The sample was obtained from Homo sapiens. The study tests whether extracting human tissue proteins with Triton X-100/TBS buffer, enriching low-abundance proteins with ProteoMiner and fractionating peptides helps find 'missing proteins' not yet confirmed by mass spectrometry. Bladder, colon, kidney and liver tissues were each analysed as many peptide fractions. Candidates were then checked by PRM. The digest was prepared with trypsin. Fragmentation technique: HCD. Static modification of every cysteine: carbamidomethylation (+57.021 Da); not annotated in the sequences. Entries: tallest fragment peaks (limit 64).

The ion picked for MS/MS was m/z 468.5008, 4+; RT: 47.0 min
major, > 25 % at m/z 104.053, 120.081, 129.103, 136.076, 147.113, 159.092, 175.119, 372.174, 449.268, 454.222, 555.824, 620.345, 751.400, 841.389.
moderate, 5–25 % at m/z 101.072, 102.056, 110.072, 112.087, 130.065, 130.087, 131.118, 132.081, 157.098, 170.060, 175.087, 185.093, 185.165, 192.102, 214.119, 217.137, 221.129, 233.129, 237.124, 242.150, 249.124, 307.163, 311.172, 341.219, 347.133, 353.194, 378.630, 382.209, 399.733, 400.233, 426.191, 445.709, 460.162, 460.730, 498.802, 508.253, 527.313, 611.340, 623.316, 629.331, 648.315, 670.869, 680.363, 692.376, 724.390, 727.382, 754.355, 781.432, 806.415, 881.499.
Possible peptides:
- LQSAMTEGGVVLREPQR | 0.99
PTMs: none; Chemical formula: C78H135N25O26S; Calculated mass: 1869.9731 Da; Mass error: +0.5 ppm; Explained intensity: 37%; From protein: Large ribosomal subunit protein uL18m (MRPL18, Q9H0U6); Neutral mass: 1869.974 Da; Order taken from the database: L1-Q2, S3-M5, L12-E14, P15-Q16
Fragment annotation: 175.119: y(1)+, 400.233: y(3)+, 399.733: y(6)++, 449.268: y(7)++, 498.802: y(8)++, 527.313: y(9)++, 555.824: y(10)++, 620.345: y(11)++, 670.869: y(12)++, 242.150: b(2)+, 781.432: y(6)-NH3+, 611.340: y(11)-H2O++, 806.415: y(15)-H2O++, 311.172: b(3)-H2O+, 382.209: b(4)-H2O+, 727.382: b(14)-H2O++, 214.119: int. GGV, 101.072: imm(Q), 102.056: imm(E), 104.053: imm(M), 112.087: imm(R-NH3)